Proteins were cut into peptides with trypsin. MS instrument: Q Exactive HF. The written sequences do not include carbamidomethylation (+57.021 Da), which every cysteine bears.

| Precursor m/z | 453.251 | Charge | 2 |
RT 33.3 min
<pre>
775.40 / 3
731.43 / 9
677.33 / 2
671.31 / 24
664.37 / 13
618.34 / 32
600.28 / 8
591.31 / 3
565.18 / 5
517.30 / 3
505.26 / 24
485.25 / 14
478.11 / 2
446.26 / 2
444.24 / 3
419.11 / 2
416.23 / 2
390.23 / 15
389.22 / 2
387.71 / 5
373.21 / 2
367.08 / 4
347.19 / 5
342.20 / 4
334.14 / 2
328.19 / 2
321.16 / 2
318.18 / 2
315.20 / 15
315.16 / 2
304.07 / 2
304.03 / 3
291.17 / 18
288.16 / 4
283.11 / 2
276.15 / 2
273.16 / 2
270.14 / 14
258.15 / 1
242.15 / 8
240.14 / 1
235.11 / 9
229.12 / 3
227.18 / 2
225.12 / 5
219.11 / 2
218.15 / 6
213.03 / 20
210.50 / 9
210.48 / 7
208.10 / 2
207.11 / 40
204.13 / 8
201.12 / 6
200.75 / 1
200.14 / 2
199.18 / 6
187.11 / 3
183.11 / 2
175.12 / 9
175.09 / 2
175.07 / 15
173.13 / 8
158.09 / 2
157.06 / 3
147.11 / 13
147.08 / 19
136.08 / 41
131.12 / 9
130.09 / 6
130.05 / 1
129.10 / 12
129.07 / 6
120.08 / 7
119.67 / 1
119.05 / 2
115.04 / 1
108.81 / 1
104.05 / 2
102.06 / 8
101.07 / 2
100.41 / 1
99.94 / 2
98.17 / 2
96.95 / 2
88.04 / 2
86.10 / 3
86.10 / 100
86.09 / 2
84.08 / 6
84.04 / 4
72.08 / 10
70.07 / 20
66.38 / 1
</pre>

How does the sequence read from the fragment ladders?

Precursor neutral mass is 904.487 Da (m/z 453.251, charge state 2+).

Start at 19.018 (water plus a proton) and follow the y series from the C-terminus:
y1 147.11: +128.09 = K
y2 204.13: +57.02 = G
y3 291.17: +87.04 = S
y4 390.23: +99.06 = V
y5 505.26: +115.03 = D
y6 618.34: +113.08 = L/I
y7 731.43: +113.09 = L/I
What remains between the final y ion and the whole peptide (MH+)? 174.06 = a mass that would fit S + S

b ladder as read from the N-terminus, with a proton (1.007) as the base:
b2 175.07: +174.06 = a mass that would fit S + S
b3 288.16: +113.09 = L/I

What the steps support is (174.06 Da)LLDVSGK; they leave the rest open. Each L may be isoleucine.

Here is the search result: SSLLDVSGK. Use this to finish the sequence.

Gap 174.06 -> SS (174.064)
Its calculated mass is 904.487 Da, and the precursor gives 904.487.

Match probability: 99%
Peak assignments: 147.11 [y(1)]; 204.13 [y(2)]; 291.17 [y(3)]; 390.23 [y(4)]; 505.26 [y(5)]; 618.34 [y(6)]; 731.43 [y(7)]; 175.07 [b(2)]; 288.16 [b(3)]; 129.10 [y(1)-18]; 130.09 [y(1)-17]; 187.11 [y(2)-17]; 273.16 [y(3)-18]; 373.21 [y(4)-17]; 157.06 [b(2)-18]; 270.14 [b(3)-18]; 147.08 [a(2)]; 444.24 [precursor-18^2]; 173.13 [int(SL-28)]; 183.11 [int(SL-18)]; 199.18 [int(LL-28)]; 201.12 [int(SL)]; 227.18 [int(LL)]; 229.12 [int(LD)]; 328.19 [int(LDV)]; 342.20 [int(LLD)]; 72.08 [immonium V]; 84.08 [immonium K-17]; 86.10 [immonium L/I]; 88.04 [immonium D]